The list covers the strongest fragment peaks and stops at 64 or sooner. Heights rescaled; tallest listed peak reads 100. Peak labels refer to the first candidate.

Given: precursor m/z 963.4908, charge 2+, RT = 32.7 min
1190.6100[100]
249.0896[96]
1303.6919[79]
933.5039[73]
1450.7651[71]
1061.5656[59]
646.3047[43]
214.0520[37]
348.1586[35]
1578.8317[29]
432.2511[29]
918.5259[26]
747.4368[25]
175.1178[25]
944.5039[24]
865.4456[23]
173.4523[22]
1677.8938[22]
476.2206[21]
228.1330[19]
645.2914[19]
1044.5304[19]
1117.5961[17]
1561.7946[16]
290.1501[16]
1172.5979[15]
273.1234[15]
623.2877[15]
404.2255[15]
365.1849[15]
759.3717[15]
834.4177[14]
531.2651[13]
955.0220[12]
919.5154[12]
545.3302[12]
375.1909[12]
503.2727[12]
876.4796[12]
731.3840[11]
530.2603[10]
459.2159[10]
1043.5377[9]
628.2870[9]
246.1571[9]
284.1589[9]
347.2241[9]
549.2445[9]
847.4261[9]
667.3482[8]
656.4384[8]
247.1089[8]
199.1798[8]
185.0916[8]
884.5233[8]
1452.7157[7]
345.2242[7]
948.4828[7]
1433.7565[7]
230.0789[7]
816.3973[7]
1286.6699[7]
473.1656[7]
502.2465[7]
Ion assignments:
m/z 175.12: y1 +R
m/z 246.16: y2 +A
m/z 345.22: y3 +V
m/z 432.25: y4 +S
m/z 545.33: y5 +L
m/z 747.44: y7 +TT
m/z 876.48: y8 +E
m/z 933.50: y9 +G
m/z 1061.57: y10 +Q
m/z 1190.61: y11 +E
m/z 1303.69: y12 +L
m/z 1450.77: y13 +F
m/z 1578.83: y14 +Q
m/z 1677.89: y15 +V
m/z 249.09: b2 +TM[Oxidation]
m/z 348.16: b3 +V
m/z 476.22: b4 +Q
m/z 623.29: b5 +F
m/z 1043.54: y10-H2O
m/z 1044.53: y10-NH3
m/z 1172.60: y11-H2O
m/z 1286.67: y12-NH3
m/z 1561.79: y14-NH3
m/z 185.09: b2-CH4SO
m/z 284.16: b3-CH4SO
m/z 228.13: int VQ
Peptide call: TM[Oxidation]VQFLEQGETTLSVAR (very strong, 99%)
Modifications: oxidation on M2
Precursor error: +5.5 ppm
Bonds covered: 14 of 16
Protein: Oxaloacetate tautomerase Fahd2a, mitochondrial (Fahd2a, Q3TC72)

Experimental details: The specimen is from Mus musculus. Proteolytic enzyme: trypsin. Tandem mass spectra were obtained on Orbitrap Fusion by means of HCD fragmentation.